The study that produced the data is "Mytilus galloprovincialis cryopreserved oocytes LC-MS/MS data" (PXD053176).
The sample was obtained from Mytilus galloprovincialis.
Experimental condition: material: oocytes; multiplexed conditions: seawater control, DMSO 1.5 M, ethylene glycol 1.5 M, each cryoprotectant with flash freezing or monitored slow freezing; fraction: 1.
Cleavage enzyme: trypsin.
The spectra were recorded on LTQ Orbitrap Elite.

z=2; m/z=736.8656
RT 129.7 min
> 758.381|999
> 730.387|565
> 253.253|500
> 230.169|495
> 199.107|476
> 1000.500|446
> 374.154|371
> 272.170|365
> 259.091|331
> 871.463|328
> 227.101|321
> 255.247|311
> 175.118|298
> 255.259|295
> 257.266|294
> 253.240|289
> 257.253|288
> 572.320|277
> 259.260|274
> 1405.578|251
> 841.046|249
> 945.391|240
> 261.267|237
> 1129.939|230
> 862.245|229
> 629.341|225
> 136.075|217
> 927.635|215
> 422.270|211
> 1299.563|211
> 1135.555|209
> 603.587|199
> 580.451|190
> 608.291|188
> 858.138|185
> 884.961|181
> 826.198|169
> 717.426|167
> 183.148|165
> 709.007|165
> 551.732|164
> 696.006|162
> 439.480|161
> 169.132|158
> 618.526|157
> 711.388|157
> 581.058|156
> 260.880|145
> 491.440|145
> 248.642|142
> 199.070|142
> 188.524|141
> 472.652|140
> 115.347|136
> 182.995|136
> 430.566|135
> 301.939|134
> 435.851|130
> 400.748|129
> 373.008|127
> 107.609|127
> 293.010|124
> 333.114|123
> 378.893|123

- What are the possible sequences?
    (+229.16)-INDGELEVPEE - 99%

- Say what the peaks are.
  758.381 b5; 730.387 a5; 230.169 cleaved tag; 1000.500 b7; 374.154 y3; 259.091 y2-H2O; 871.463 b6; 572.320 b3; 629.341 b4

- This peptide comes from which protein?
  Large ribosomal subunit protein uL11 (MGAL_10B088256, A0A8B6CEW5), residues 155 to 165.

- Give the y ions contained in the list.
  y3.

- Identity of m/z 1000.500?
  The peak at m/z 1000.500 is b7: the first 7 residues (INDGELE), charge 1+.